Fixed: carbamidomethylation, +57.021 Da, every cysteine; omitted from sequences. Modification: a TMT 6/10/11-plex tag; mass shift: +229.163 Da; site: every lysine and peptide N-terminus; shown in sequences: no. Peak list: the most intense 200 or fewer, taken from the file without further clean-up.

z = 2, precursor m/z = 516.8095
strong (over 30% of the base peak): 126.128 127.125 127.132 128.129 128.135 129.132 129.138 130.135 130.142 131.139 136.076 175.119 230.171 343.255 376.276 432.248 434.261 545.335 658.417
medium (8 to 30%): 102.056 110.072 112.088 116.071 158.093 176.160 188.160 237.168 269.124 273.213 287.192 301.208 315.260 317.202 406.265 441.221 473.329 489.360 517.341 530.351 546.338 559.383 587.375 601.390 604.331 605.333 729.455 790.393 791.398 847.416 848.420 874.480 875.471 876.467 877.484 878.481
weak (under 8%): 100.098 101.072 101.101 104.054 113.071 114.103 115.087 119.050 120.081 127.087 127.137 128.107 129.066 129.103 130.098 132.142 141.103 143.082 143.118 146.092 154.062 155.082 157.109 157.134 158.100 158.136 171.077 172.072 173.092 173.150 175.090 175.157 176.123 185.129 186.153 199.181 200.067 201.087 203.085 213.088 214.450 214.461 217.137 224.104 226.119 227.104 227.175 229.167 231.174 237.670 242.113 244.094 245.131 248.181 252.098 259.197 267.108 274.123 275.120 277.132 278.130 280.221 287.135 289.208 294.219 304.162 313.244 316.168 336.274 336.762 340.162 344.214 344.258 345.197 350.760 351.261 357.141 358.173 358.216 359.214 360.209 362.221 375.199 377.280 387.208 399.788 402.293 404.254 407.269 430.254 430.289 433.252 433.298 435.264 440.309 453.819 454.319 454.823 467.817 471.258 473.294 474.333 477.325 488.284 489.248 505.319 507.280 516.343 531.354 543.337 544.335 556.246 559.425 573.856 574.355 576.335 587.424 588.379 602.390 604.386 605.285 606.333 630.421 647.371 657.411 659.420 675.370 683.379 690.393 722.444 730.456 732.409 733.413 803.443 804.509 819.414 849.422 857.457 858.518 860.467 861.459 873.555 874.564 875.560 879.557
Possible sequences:
1. AMILAER (99%)
Elemental formula: C42[13C]4H82N11[15N]O12S; Calculated monoisotopic mass: 1031.6000 Da; Precursor mass error: +4.3 ppm; Bonds covered: 6 of 6; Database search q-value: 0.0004; Source protein: Small ribosomal subunit protein mS34 (Mrps34, Q9JIK9); Precursor neutral mass: 1031.604 Da; Order not fixed by the main ion series: none
Assigned peaks:
102.056: imm(E)
104.054: imm(M)
112.088: imm(R-NH3)
126.128: reporter ion
127.125: reporter ion
127.132: reporter ion
127.137: reporter ion
128.129: reporter ion
128.135: reporter ion
129.132: reporter ion
129.138: reporter ion
130.135: reporter ion
130.142: reporter ion
131.139: reporter ion
132.142: reporter ion M+1
157.109: y1-H2O
158.093: y1-NH3
175.119: y1
176.123: y1 M+1
230.171: whole tag
231.174: whole tag M+1
273.213: a1
287.135: y2-NH3
301.208: b1
304.162: y2
358.173: y3-NH3
358.216: internal MIL
375.199: y3
404.254: a2
432.248: b2
433.252: b2 M+1
471.258: y4-NH3
488.284: y4
545.335: b3
546.338: b3 M+1
630.421: a4
658.417: b4
659.420: b4 M+1
729.455: b5
730.456: b5 M+1
732.409: y6
733.413: y6 M+1

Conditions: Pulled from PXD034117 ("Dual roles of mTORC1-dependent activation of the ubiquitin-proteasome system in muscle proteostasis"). Origin (species): Mus musculus. Sample details: material: skeletal muscle. Enzyme: trypsin. Instrument of acquisition: Q Exactive HF.